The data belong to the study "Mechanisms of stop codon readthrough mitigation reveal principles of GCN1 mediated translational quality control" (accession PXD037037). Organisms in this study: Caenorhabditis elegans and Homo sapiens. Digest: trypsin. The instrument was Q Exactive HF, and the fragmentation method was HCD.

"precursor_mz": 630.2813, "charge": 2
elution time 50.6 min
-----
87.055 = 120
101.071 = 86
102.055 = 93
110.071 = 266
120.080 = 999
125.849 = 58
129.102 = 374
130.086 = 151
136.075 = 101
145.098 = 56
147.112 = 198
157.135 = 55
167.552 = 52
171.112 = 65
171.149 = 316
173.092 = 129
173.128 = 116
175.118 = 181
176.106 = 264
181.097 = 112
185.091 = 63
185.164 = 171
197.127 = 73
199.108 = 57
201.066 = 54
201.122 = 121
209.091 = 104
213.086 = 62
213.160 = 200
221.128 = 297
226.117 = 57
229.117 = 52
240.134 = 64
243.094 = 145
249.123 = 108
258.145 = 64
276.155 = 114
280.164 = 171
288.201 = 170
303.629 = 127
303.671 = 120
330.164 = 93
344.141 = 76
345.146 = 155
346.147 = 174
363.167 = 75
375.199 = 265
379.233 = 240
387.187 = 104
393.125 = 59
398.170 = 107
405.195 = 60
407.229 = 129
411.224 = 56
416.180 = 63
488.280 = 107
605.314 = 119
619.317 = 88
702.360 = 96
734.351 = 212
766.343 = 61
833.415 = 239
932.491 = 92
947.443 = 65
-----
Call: FTNMM[Oxidation]MIGGNK
Estimated probability: 0.75
Also possible: FTNM[Oxidation]MMIGGNK, probability 0.15; FTNMMM[Oxidation]IGGNK, probability 0.05
These differ only in where the modification sits.
Protein: Small ribosomal subunit protein uS7m (MRPS7, Q9Y2R9)
Residues: 94-104
Taxon: Homo sapiens
Precursor neutral mass: 1258.548 Da
Matched peaks, assuming the first: immonium N at 87.055 | immonium F at 120.080 | y1-H2O+ at 129.102 | y1-NH3+ at 130.086 | y1+ at 147.112 | a2+ at 221.128 | b2+ at 249.123 | b3-NH3+ at 346.147 | b3+ at 363.167 | y4+ at 375.199 | internal-NMM[Oxidation] at 393.125 | y5+ at 488.280 | y6+ at 619.317 | y7-CH4SO+ at 702.360 | y7+ at 766.343 | y9-CH4SO+ at 947.443
Apparently also in the isolation window: EPVVVETVEEK, 2+, precursor 629.33. Ions: y2+ at 276.155 | y3+ at 405.195 | y5+ at 605.314 | y6+ at 734.351 | y8+ at 932.491